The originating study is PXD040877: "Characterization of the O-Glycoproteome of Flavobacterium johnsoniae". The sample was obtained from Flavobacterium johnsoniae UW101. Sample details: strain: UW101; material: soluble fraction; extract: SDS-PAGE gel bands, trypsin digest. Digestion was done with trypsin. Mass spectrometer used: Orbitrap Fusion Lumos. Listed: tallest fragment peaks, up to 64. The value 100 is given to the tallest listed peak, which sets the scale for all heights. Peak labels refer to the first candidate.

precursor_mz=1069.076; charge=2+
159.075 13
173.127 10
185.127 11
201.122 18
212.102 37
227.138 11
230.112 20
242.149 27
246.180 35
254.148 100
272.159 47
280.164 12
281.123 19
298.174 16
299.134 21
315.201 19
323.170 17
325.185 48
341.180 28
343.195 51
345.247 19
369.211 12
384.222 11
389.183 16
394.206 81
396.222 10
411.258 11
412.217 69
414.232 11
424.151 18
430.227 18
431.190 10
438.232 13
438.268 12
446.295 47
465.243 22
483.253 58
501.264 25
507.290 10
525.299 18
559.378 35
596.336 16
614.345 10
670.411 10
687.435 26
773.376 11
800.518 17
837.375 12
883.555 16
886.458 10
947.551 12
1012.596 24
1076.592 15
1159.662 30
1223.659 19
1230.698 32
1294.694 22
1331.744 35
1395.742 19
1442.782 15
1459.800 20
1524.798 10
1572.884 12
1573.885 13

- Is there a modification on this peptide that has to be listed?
  Yes, specifically oxidation on M13.

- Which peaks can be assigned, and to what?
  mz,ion
254.15,b3-H2O
412.22,b5-H2O
483.25,b6-H2O
343.20,b4
325.19,b4-H2O
272.16,b3
446.30,y4
212.10,internal QT-H2O
559.38,y5
246.18,y2
1331.74,y12-CH4SO
1230.70,y11-CH4SO
1159.66,y10-CH4SO
242.15,internal LQ
687.44,y6
501.26,b6
1012.60,y9-CH4SO
1294.69,y11
230.11,internal QT
1459.80,y13-CH4SO
1395.74,y12
345.25,y3
315.20,a4
1223.66,y10
201.12,internal SL
424.15,internal FEM[Oxidation]
430.23,b5
800.52,y7
389.18,internal M[Oxidation]LQ
883.56,y8-CH4SO
596.34,b7-H2O
1076.59,y9
1573.89,y14-CH4SO M+1
159.08,b2
1572.88,y14-CH4SO
947.55,y8
185.13,internal LA
414.23,internal ALQT
670.41,y6-NH3
614.35,b7
173.13,internal SL-CO

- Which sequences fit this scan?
  ASLASALQTAFEM[Oxidation]LQLTVVK [almost certain]